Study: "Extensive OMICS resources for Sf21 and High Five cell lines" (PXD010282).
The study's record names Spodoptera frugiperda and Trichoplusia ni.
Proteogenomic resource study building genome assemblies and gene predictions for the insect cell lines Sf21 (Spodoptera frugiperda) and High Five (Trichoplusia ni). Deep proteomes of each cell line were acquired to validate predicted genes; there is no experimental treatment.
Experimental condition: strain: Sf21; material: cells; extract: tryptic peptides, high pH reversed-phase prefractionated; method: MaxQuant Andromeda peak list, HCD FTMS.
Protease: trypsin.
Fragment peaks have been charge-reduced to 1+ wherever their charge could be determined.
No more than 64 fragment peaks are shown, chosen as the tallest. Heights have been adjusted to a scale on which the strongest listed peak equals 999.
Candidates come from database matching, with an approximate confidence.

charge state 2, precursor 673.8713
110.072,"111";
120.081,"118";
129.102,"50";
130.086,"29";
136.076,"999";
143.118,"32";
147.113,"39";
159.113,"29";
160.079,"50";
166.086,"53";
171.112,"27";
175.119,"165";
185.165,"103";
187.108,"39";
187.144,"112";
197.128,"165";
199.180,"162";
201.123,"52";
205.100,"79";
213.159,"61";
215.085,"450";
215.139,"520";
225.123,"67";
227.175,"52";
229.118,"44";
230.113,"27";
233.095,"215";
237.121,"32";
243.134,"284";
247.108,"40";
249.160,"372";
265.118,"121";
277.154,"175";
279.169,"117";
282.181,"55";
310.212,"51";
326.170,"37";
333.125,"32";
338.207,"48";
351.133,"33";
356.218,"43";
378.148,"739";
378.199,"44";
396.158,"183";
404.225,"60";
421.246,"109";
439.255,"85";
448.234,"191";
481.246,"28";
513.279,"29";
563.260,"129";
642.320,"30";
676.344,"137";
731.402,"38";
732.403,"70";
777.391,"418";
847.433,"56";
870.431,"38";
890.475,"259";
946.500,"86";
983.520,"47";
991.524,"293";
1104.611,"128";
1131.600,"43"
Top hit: ELLTLTIDC(cam)IR - 99%
Mods: carbamidomethylation on C9 | Monoisotopic mass: 1345.7275 Da | Precursor error: +0.4 ppm | Share of listed intensity explained: 32% | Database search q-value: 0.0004 | Observed mass: 1345.728 Da
Ions assigned: 175.119: y1 | 448.234: y3 | 563.260: y4 | 676.344: y5 | 777.391: y6 | 890.475: y7 | 991.524: y8 | 1104.611: y9 | 243.134: b2 | 356.218: b3 | 225.123: b2-H2O | 338.207: b3-H2O | 439.255: b4-H2O | 215.139: a2